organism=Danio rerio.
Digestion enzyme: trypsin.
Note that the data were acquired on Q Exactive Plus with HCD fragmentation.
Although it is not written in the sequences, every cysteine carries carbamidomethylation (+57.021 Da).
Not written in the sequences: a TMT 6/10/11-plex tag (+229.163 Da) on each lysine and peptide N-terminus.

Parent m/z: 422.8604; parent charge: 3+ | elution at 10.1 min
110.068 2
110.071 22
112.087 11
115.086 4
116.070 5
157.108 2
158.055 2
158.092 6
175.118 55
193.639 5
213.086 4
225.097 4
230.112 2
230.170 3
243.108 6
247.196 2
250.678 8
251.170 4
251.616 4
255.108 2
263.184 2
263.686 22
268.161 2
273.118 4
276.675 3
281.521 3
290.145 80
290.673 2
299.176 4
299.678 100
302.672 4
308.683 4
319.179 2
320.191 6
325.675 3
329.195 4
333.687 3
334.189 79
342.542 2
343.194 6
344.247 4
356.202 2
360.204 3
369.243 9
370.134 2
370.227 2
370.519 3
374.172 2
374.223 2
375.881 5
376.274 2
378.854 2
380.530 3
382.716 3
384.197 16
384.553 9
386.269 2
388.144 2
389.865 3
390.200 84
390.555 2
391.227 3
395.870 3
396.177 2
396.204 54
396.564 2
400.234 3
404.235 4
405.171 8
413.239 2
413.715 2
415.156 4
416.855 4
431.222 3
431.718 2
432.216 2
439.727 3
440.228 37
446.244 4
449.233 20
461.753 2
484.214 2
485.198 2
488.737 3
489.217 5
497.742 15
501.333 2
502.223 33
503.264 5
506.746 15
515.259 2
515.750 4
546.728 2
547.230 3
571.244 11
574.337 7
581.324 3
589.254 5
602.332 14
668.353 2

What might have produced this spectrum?
RPDS(+79.97)PDDR
Confidence: 99%

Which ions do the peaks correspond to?
imm R-NH3	112.087
y1-H2O	157.108
y1-NH3	158.092
y1	175.118
b1++	193.639
int PD	213.086
whole tag	230.170
y4++	251.616
y2-NH3	273.118
y2	290.145
b3-H2O++	290.673
b3++	299.678
b4-H3PO4++	334.189
b4-H2O++	374.172
b5-H3PO4++	382.716
b1	386.269
y3-NH3	388.144
parent-H3PO4+++	390.200
y3	405.171
parent-H2O+++	416.855
b6-H3PO4++	440.228
y4-H2O	484.214
y4-NH3	485.198
b6++	489.217
b7-H3PO4++	497.742
y4	502.223
b7++	546.728
y5-H3PO4	571.244
b3-NH3	581.324

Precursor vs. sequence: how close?
The m/z calculates to 422.8608, so the error is -0.8 ppm.

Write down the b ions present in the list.
b1, b3, b6 and b7.

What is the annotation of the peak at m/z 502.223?
m/z 502.223 is due to y4, that is, the last 4 residues (PDDR), charge 1+.